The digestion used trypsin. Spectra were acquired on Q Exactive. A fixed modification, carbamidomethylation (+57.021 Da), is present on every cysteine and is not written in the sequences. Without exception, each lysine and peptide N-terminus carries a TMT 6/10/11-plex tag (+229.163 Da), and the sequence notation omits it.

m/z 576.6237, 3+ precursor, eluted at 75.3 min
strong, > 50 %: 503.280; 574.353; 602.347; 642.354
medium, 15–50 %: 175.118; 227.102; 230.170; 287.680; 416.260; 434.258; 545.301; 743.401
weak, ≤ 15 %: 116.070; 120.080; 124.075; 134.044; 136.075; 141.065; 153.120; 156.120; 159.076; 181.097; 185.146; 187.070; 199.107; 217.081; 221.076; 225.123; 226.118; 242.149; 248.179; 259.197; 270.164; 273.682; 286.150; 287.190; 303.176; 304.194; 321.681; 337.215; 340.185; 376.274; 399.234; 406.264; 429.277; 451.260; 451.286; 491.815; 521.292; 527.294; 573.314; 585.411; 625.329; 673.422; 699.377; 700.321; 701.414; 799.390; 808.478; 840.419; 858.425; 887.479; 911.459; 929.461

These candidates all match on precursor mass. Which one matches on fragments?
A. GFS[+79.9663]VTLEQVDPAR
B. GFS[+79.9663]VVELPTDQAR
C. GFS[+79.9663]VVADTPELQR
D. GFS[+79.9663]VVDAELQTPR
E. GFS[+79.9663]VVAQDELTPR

C, peptide GFS[+79.9663]VVADTPELQR. Per candidate, the matched b and y ions number 4 for A, 6 for B, 13 for C, 7 for D and 7 for E.

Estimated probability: 0.99
Ions assigned: 602.347 = b4-H3PO4; 503.280 = b3-H3PO4; 642.354 = y5; 743.401 = y6; 175.118 = y1; 416.260 = y3; 230.170 = whole tag; 227.102 = int PE; 434.258 = b2; 545.301 = y4; 701.414 = b5-H3PO4; 287.190 = b1; 858.425 = y7; 929.461 = y8; 199.107 = int TP; 406.264 = a2; 340.185 = int PEL; 286.150 = y2-NH3; 187.070 = int AD; 887.479 = b7-H3PO4; 120.080 = imm. F; 242.149 = int LQ; 625.329 = y5-NH3; 303.176 = y2; 527.294 = y4-H2O; 911.459 = y8-H2O; 321.681 = y5 2+; 399.234 = y3-NH3; 700.321 = b4; 159.076 = int AD-CO; 181.097 = int TP-H2O; 840.419 = y7-H2O; 217.081 = int DT; 799.390 = b5; 259.197 = a1